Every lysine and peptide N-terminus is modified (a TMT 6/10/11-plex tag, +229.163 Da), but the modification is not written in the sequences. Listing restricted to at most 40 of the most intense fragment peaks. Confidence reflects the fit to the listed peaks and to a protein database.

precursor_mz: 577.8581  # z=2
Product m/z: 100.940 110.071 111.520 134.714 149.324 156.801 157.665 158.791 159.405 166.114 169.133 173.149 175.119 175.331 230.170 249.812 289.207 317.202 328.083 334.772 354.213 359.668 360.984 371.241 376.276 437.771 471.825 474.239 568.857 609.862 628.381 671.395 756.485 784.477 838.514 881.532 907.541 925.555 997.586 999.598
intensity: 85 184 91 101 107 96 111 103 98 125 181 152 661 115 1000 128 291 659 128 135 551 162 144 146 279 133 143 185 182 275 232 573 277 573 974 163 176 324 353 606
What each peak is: 175.119: y1 +R, 371.241: y3 +PV, 628.381: y6 +SGI, 838.514: y8 +PL, 317.202: b1 +S, 671.395: b5, 784.477: b6 +I, 881.532: b7 +P, 354.213: y3-NH3, 289.207: a1, 756.485: a6, 568.857: precursor-H2O 2+, 230.170: tag ion
Best hit: SPLSGIPVR 98%
PTMs: only the fixed ones | Molecular formula: C49[13C]4H92N13[15N]O14 | Theoretical neutral mass: 1153.7022 Da | Precursor error: -0.5 ppm | Backbone bonds with an ion: 6 of 8 | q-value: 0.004 | Protein match: Sperm antigen with calponin homology and coiled-coil domains 1 (SPECC1, A0A8C0MFT3) | Position in protein: 838-846 | Taxon: Canis lupus | Measured neutral mass: 1153.702 Da | Residues whose order the peaks leave open: P2-L3, S4-G5

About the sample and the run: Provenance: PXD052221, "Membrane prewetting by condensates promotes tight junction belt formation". The sample is from Canis lupus familiaris. Recorded for this sample: strain: MDCK-II. Protease for the digest: trypsin. Instrument used: Orbitrap Fusion Lumos.